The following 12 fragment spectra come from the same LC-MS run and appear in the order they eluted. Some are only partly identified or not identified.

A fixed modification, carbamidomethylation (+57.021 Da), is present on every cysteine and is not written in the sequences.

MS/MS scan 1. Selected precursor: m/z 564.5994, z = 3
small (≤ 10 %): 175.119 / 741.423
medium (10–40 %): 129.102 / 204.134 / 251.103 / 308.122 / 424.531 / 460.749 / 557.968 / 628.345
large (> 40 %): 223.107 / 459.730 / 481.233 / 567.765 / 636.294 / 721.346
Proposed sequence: SYGLHTDASHRYER [probable, 90%]
Chemical formula: C72H106N24O24
Monoisotopic mass: 1690.7812 Da
Bond coverage: 6 of 13
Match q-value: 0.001
Order not fixed by the main ion series: S1-Y2, T6-D7, A8-E13
Ions assigned:
| m/z | ion |
|---|---|
| 175.119 | y1 |
| 459.730 | y7++ |
| 567.765 | y9++ |
| 636.294 | y10++ |
| 721.346 | y12++ |
| 481.233 | y12+++ |
| 251.103 | b2 |
| 308.122 | b3 |
| 223.107 | a2 |

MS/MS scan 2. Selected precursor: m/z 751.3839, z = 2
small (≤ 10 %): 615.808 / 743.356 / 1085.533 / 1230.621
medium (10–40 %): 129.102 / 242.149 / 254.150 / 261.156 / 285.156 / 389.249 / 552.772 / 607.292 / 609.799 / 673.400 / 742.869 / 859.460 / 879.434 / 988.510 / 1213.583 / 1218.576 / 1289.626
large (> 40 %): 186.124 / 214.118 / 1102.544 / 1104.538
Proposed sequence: ASIQNEADNGLKNK [secure, 99%]
Chemical formula: C61H104N20O24
Monoisotopic mass: 1500.7532 Da
Bond coverage: 7 of 13
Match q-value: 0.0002
Order not fixed by the main ion series: A1-I3, A7-D8, N9-L11, N13-K14
Ions assigned:
| m/z | ion |
|---|---|
| 261.156 | y2 |
| 389.249 | y3 |
| 673.400 | y6 |
| 859.460 | y8 |
| 988.510 | y9 |
| 1102.544 | y10 |
| 1230.621 | y11 |
| 615.808 | y11++ |
| 129.102 | y1-H2O |
| 1085.533 | y10-NH3 |
| 1213.583 | y11-NH3 |
| 607.292 | y11-NH3++ |
| 254.150 | b3-H2O |
| 742.869 | prec-NH3++ |
| 242.149 | internal-IQ |
| 285.156 | internal-NGL |

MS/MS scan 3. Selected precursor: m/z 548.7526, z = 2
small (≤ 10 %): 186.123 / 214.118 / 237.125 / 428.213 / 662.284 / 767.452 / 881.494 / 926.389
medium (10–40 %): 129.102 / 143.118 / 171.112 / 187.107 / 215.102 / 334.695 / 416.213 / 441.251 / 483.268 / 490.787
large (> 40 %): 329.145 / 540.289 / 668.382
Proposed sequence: VATYMDPDGK [probable, 90%]
Chemical formula: C47H73N11O17S
Monoisotopic mass: 1095.4907 Da
Bond coverage: 3 of 9
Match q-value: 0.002
Order not fixed by the main ion series: V1-A2, T3-Y4, M5-D6, P7-K10
Ions assigned:
| m/z | ion |
|---|---|
| 416.213 | y4 |
| 662.284 | y6 |
| 926.389 | y8 |
| 171.112 | b2 |
| 129.102 | y1-H2O |
| 186.123 | y2-H2O |
| 187.107 | y2-NH3 |
| 143.118 | a2 |

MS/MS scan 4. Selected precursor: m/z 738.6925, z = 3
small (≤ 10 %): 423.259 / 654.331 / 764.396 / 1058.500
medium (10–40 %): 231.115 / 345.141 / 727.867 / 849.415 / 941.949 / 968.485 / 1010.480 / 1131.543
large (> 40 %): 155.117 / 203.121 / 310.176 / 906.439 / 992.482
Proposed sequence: VMTANGWFAARPSGTEDIYK [probable, 90%]
Chemical formula: C99H148N26O30S
Monoisotopic mass: 2213.0575 Da
Bond coverage: 8 of 19
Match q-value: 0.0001
Order not fixed by the main ion series: V1-M2, G6-W7, A9-D17, Y19-K20
Ions assigned:
| m/z | ion |
|---|---|
| 310.176 | y2 |
| 423.259 | y3 |
| 654.331 | y12++ |
| 727.867 | y13++ |
| 849.415 | y15++ |
| 906.439 | y16++ |
| 941.949 | y17++ |
| 992.482 | y18++ |
| 231.115 | b2 |
| 203.121 | a2 |

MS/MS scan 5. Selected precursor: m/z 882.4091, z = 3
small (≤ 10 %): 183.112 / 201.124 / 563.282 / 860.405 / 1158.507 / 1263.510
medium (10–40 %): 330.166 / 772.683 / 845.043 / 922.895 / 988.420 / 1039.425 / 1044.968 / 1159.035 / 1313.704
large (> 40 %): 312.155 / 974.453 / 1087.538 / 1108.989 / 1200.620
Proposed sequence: LSEVGALMHTETISHSYMHCWR [probable, 90%]
Chemical formula: C114H173N33O34S3
Monoisotopic mass: 2644.1985 Da
Bond coverage: 8 of 21
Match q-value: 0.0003
Order not fixed by the main ion series: L1-S2, G5-A6, H9-I13, S14-H15, S16-R22
Ions assigned:
| m/z | ion |
|---|---|
| 1039.425 | y7 |
| 1263.510 | y9 |
| 922.895 | y14++ |
| 988.420 | y15++ |
| 1044.968 | y16++ |
| 1108.989 | y18++ |
| 1158.507 | y19++ |
| 772.683 | y19+++ |
| 201.124 | b2 |
| 330.166 | b3 |
| 183.112 | b2-H2O |
| 312.155 | b3-H2O |
Apparently also in the isolation window: YGTQLLINDDAELAAR [z=2] - b5 563.282, y8 860.405, y9 974.453, y10 1087.538, y11 1200.620, y12 1313.704

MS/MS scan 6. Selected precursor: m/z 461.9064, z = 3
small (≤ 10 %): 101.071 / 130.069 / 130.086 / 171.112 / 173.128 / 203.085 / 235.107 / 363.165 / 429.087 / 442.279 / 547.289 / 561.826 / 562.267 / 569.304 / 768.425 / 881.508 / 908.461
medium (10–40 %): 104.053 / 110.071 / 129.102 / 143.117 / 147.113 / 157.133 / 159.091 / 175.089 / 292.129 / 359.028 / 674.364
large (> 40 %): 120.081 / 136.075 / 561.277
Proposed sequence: ALYQAYLGGNWK [probable, 90%]
Chemical formula: C66H94N16O17
Monoisotopic mass: 1382.6983 Da
Bond coverage: 5 of 11
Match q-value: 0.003
Order not fixed by the main ion series: A1-Q4, G8-W11
Ions assigned:
| m/z | ion |
|---|---|
| 147.113 | y1 |
| 561.277 | y5 |
| 674.364 | y6 |
| 908.461 | y8 |
| 547.289 | b5 |
| 129.102 | y1-H2O |
| 130.086 | y1-NH3 |
| 157.133 | a2 |
| 143.117 | internal-LG-CO |
| 171.112 | internal-LG |
| 235.107 | internal-AY |
| 292.129 | internal-YQ |
| 363.165 | internal-YQA |
| 101.071 | imm(Q) |
| 136.075 | imm(Y) |
| 159.091 | imm(W) |

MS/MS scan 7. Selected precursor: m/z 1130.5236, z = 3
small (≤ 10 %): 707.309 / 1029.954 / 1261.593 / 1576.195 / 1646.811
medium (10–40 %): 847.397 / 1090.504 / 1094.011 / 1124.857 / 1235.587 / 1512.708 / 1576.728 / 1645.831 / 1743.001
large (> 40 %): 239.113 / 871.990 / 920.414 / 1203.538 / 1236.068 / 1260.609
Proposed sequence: THGAGPADNVGPEPEAAGLEMQGLGWHNTFGSGK [uncertain, 60%]
Ions assigned:
| m/z | ion |
|---|---|
| 847.397 | y8 |
| 1090.504 | y10 |
| 1260.609 | y12 |
| 239.113 | b2 |
| 707.309 | b8 |
| 920.414 | b10 |
| 1203.538 | b13 |
| 1124.857 | prec-NH3+++ |

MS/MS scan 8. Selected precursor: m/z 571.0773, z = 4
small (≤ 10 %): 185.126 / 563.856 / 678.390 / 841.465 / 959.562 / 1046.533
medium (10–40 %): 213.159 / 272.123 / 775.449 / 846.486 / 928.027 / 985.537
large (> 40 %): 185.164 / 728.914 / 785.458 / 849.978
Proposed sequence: IVVDGVELTNDLKQIEAIRR [probable, 90%]
Chemical formula: C99H173N29O32
Monoisotopic mass: 2280.2801 Da
Bond coverage: 8 of 19
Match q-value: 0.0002
Order not fixed by the main ion series: I1-V2, G5-V6, N10-D11, L12-R20
Ions assigned:
| m/z | ion |
|---|---|
| 563.856 | y9++ |
| 678.390 | y11++ |
| 728.914 | y12++ |
| 785.458 | y13++ |
| 849.978 | y14++ |
| 928.027 | y16++ |
| 985.537 | y17++ |
| 213.159 | b2 |
| 841.465 | y14-NH3++ |
| 185.164 | a2 |
| 185.126 | internal-AI |
| 272.123 | internal-VDG |

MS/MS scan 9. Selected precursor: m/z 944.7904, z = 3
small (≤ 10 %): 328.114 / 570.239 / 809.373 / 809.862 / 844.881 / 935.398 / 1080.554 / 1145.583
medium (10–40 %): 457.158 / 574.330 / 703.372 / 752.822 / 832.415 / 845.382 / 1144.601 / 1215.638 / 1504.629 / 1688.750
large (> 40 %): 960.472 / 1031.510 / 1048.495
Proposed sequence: YIGMDHFALPDDELAIAQEEGTLQR [probable, 90%]
Chemical formula: C124H190N32O42S
Monoisotopic mass: 2831.3436 Da
Bond coverage: 10 of 24
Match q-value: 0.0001
Order not fixed by the main ion series: Y1-A8, P10-E13, G21-R25
Ions assigned:
| m/z | ion |
|---|---|
| 574.330 | y5 |
| 703.372 | y6 |
| 832.415 | y7 |
| 960.472 | y8 |
| 1031.510 | y9 |
| 1144.601 | y10 |
| 1215.638 | y11 |
| 935.398 | b8 |
| 1048.495 | b9 |
| 1504.629 | b13 |
| 752.822 | b13++ |
| 809.373 | b14++ |
| 1688.750 | b15 |
| 844.881 | b15++ |
| 328.114 | internal-PDD |
| 457.158 | internal-PDDE |
| 570.239 | internal-PDDEL |
| 845.382 | b15++ 13C |

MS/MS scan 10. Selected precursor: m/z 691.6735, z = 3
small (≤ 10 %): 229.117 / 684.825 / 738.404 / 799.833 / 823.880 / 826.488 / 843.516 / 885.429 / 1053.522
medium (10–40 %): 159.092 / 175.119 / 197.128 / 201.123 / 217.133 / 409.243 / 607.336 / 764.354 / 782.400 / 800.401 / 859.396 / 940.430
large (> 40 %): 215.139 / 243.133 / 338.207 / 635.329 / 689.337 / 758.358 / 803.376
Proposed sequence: ELLAMFWELHNPTQGMR [secure, 99%]
Chemical formula: C93H141N25O25S2
Monoisotopic mass: 2071.9972 Da
Bond coverage: 10 of 16
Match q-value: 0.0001
Order not fixed by the main ion series: E1-L2, W7-E8, P12-M16
Ions assigned:
| m/z | ion |
|---|---|
| 175.119 | y1 |
| 689.337 | y6 |
| 803.376 | y7 |
| 940.430 | y8 |
| 1053.522 | y9 |
| 684.825 | y11++ |
| 758.358 | y12++ |
| 823.880 | y13++ |
| 859.396 | y14++ |
| 243.133 | b2 |
| 338.207 | b3-H2O |
| 409.243 | b4-H2O |
| 215.139 | a2 |
| 159.092 | imm(W) |

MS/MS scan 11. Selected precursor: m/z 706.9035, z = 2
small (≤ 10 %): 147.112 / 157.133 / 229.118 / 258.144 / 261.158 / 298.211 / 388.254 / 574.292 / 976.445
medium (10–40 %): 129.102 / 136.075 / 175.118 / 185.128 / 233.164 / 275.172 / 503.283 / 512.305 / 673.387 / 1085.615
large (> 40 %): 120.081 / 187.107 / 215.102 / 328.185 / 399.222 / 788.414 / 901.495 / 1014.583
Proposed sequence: DVLALLDGLDIQK [secure, 99%]
Chemical formula: C63H109N15O21
Monoisotopic mass: 1411.7922 Da
Bond coverage: 10 of 12
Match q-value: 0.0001
Order not fixed by the main ion series: D1-V2, G8-L9
Ions assigned:
| m/z | ion |
|---|---|
| 147.112 | y1 |
| 275.172 | y2 |
| 388.254 | y3 |
| 503.283 | y4 |
| 673.387 | y6 |
| 788.414 | y7 |
| 901.495 | y8 |
| 1014.583 | y9 |
| 1085.615 | y10 |
| 215.102 | b2 |
| 328.185 | b3 |
| 399.222 | b4 |
| 512.305 | b5 |
| 129.102 | y1-H2O |
| 258.144 | y2-NH3 |
| 187.107 | a2 |
| 157.133 | internal-LA-CO |
| 185.128 | internal-LA |
| 229.118 | internal-LD |
| 298.211 | internal-LAL |

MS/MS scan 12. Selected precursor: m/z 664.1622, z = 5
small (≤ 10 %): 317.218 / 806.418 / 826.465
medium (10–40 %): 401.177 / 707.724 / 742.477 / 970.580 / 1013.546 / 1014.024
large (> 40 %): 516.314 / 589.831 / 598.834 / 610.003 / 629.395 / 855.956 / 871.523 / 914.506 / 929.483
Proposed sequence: IVDAIKADGKDPSGPFVFPAYSAVELIAQGIK [probable, 90%]
Chemical formula: C154H242N36O45
Monoisotopic mass: 3315.7755 Da
Bond coverage: 11 of 31
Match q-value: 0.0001
Order not fixed by the main ion series: I1-D8, G9-F16, P19-A20, Y21-A23, A28-Q29, G30-K32
Ions assigned:
| m/z | ion |
|---|---|
| 317.218 | y3 |
| 516.314 | y5 |
| 629.395 | y6 |
| 742.477 | y7 |
| 871.523 | y8 |
| 970.580 | y9 |
| 826.465 | b8 |
| 806.418 | b16++ |
| 855.956 | b17++ |
| 929.483 | b18++ |
| 1013.546 | b20++ |

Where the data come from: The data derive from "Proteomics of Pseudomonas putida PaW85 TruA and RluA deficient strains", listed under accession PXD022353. The sample comes from Pseudomonas putida KT2440. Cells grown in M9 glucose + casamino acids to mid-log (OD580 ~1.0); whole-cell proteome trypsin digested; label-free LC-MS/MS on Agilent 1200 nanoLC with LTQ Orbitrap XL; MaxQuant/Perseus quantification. The sample: strain: PaW85 (KT2440 isogenic); material: whole cells; genotype: truA deletion; medium: M9 glucose + casamino acids; time: mid-log phase. Proteolysis: trypsin. The data come from LTQ Orbitrap XL.